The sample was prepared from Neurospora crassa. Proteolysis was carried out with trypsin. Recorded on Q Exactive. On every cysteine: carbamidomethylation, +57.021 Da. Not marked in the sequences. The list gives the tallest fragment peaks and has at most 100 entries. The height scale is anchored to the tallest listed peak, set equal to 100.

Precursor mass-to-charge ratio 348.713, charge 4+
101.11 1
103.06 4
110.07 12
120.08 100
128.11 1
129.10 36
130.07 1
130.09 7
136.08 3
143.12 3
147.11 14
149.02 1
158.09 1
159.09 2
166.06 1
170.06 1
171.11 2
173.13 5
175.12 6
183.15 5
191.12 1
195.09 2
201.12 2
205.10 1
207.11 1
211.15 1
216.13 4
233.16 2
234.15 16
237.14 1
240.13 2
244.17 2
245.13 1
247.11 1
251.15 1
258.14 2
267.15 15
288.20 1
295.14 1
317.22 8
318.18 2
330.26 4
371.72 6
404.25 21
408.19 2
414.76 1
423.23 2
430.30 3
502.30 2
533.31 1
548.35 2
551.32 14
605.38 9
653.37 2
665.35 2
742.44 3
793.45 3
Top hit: FIKPIKLEFEK (firm, 99%)
Explained intensity: 49%; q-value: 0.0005; Protein: DNA polymerase (pold-1, Q1K845); Protein positions: 783-793; Observed mass: 1390.823 Da; Order not shown by the fragments: F1-K3, P4-I5, L7-E8, F9-E10
Peak labels: 147.11 = y1 | 423.23 = y3 | 665.35 = y5 | 793.45 = y6 | 502.30 = y8(2+) | 129.10 = y1-H2O | 130.09 = y1-NH3 | 258.14 = y2-H2O | 130.07 = y2-NH3(2+) | 233.16 = a2 | 101.11 = imm(K) | 120.08 = imm(F)